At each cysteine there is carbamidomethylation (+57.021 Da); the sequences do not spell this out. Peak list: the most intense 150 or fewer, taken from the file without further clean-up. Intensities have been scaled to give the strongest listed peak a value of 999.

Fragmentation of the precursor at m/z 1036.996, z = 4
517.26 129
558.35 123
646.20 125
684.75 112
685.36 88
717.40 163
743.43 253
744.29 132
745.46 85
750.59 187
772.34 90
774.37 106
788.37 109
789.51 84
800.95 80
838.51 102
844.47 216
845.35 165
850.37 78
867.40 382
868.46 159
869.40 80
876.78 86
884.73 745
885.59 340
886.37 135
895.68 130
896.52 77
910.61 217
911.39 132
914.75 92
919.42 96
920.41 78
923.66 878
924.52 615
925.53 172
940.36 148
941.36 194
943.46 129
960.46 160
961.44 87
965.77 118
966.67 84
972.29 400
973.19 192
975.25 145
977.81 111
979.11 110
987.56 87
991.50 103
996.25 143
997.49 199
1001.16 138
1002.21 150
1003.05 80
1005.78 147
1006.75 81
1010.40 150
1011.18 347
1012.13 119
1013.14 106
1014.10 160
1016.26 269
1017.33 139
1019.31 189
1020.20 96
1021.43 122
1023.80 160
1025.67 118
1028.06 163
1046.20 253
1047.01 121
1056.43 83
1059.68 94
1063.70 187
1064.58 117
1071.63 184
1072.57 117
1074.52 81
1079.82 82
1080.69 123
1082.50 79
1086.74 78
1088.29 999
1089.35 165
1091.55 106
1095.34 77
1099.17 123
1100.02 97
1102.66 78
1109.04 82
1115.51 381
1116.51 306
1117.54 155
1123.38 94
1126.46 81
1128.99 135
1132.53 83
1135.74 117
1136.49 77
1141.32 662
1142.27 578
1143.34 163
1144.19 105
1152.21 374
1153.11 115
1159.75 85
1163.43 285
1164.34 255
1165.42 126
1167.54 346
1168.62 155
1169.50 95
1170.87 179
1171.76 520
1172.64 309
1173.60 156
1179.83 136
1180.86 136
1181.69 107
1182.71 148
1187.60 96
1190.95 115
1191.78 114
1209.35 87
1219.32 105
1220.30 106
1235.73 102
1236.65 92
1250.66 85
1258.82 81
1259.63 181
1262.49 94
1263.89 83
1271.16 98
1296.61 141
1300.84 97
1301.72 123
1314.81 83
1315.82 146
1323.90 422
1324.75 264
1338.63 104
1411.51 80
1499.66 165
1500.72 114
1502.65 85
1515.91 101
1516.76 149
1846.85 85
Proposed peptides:
1. DLESLRDYVQSQLQGSEAAPETVEPSEAPVMAAEPTGDK | 90%
Modified residues: none; Calculated monoisotopic mass: 4143.9430 Da; Share of listed intensity explained: 16%; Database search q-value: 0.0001; Protein's organism: Mus musculus
Peak annotations: [(517.26, "y5"), (646.20, "y6"), (717.40, "y7"), (788.37, "y8"), (919.42, "y9"), (1115.51, "y11"), (1315.82, "y13"), (1499.66, "y15"), (1028.06, "y20++"), (1063.70, "y21++"), (1099.17, "y22++"), (1235.73, "y25++"), (1091.55, "b9"), (838.51, "b14++"), (867.40, "b15++"), (910.61, "b16++"), (1046.20, "b19++"), (1323.90, "b24++"), (1515.91, "b28++"), (1074.52, "b9-NH3"), (558.35, "b5 or y11++"), (1116.51, "y11 isotope"), (1500.72, "y15 isotope")]

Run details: Sample: Mus musculus. For digestion, trypsin was used. Which instrument and fragmentation? Orbitrap Fusion Lumos and CID. MS2 resolution: low (0.5 m/z tolerance).